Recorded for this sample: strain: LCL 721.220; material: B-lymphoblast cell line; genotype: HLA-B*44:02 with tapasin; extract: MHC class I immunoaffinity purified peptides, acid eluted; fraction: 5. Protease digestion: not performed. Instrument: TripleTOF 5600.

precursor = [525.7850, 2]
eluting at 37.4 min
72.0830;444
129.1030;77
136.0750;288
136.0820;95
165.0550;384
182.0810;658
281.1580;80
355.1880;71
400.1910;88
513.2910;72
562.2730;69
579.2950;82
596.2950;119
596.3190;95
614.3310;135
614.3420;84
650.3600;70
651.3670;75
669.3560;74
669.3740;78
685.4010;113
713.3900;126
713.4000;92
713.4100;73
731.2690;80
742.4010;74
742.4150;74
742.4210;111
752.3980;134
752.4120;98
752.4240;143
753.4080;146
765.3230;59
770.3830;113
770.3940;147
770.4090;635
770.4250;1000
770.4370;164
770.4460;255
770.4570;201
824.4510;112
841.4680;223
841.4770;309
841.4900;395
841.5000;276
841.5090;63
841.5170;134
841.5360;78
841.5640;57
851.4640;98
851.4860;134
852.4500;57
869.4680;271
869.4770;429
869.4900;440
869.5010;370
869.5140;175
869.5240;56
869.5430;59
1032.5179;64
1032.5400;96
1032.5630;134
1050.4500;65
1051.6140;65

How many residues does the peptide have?
9 residues long.

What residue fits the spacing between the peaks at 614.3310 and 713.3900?
Taking the difference yields 99.0590, in agreement with valine (V), residue mass 99.0684.

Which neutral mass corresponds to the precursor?
Using (m/z − 1.00728) × 2, the mass is 1049.555 Da.

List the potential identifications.
  QDRLTVGVY: 0.99

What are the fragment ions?
y1 (182.08), y6 (651.37), b3 (400.19), b5 (614.33), b6 (713.39), b7 (770.41), b8 (869.49), b5-H2O (596.32), b7-H2O (752.40), b8-H2O (851.46), b8-NH3 (852.45), a7 (742.42), a8 (841.49), imm. V (72.08), imm. Y (136.08)

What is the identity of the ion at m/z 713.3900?
m/z 713.3900 is labelled b6, which refers to the first 6 residues (QDRLTV), charge 1+.

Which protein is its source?
Growth arrest and DNA damage-inducible protein GADD45 beta (GADD45B, O75293), residues 33 to 41.

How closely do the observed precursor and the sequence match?
Against the calculated m/z of 525.7826, the error is +4.6 ppm.

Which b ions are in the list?
b3, b5, b6, b7 and b8.